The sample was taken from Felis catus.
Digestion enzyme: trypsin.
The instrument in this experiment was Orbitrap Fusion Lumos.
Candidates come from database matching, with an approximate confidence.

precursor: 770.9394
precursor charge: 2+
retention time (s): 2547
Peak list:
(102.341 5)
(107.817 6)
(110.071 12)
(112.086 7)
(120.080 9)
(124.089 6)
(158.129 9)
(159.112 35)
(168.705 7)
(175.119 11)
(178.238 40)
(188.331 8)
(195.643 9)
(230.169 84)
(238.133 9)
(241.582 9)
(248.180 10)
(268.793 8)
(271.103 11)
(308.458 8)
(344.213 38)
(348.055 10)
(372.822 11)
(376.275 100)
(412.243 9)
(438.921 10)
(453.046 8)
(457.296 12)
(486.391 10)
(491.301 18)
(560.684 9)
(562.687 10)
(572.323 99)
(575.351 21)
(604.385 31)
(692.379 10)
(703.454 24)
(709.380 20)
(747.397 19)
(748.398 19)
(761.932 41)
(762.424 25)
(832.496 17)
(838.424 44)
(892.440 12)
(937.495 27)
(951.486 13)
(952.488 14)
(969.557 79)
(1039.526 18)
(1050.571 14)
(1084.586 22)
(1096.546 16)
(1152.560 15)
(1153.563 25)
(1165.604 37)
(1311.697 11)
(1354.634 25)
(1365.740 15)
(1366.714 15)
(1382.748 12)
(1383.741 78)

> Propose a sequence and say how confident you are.
[TMT6plex]-NLDHEVLDK[TMT6plex], near certain, 99%

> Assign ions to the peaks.
immonium H (110.07), intact tag (230.17), b1 (344.21), y1 (376.28), b2 (457.30), y2 (491.30), b3 (572.32), y3 (604.39), y4 (703.45), b4 (709.38), precursor-H2O 2+ (761.93), precursor-NH3 2+ (762.42), y5 (832.50), b5 (838.42), b6 (937.50), y6 (969.56), b7 (1050.57), y7 (1084.59), b8 (1165.60)

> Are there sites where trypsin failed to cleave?
Missed sites: 0.

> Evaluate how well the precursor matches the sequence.
Calc. m/z 770.9404, error -1.3 ppm.

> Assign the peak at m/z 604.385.
That's y3 at m/z 604.385, in other words the last 3 residues (LDK), charge 1+.

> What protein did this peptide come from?
Sulfotransferase (SULT1C4, A0ABI7VZS8), residues 221 to 229.